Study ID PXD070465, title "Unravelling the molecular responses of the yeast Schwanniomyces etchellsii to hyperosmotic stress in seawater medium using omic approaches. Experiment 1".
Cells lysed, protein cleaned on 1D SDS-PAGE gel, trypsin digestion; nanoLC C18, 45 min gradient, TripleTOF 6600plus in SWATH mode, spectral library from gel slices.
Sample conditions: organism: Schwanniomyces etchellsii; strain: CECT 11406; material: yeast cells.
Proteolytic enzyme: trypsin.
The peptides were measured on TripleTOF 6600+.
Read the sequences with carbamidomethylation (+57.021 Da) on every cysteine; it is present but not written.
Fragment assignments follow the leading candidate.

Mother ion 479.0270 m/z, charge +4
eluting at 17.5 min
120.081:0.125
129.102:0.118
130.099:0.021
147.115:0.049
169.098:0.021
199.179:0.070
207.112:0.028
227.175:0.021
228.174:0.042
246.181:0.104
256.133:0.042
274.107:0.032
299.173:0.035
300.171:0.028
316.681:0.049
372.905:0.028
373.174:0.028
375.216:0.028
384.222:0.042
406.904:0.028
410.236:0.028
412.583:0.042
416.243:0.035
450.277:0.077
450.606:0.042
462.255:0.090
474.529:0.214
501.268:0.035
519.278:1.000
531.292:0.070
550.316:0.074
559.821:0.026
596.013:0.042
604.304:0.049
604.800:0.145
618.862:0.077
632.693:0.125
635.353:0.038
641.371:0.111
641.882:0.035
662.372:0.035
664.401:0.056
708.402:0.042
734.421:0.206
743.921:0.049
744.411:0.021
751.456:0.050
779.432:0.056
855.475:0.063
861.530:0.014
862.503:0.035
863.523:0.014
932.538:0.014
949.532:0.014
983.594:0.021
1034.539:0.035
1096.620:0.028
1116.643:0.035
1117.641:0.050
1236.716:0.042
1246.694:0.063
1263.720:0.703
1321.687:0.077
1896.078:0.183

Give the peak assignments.
147.12 = y1 | 246.18 = y2 | 462.26 = y4 | 519.28 = y5 | 316.68 = y6(2+) | 779.43 = y7 | 1034.54 = y10 | 743.92 = y14(2+) | 299.17 = b3 | 751.46 = b7 | 641.37 = b12(2+) | 129.10 = y1-H2O | 501.27 = y5-H2O | 410.24 = b4-NH3 | 635.35 = b6-NH3 | 734.42 = b7-NH3 | 861.53 = b8-H2O | 862.50 = b8-NH3 | 1116.64 = b11-H2O | 1117.64 = b11-NH3 | 1263.72 = b12-H2O | 474.53 = prec-H2O(4+) | 169.10 = int. PA | 373.17 = int. GSEV | 384.22 = int. KPAS | 120.08 = immonium F

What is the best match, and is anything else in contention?
1) QGLKPQVKPASFLGSEVK: near certain, 99%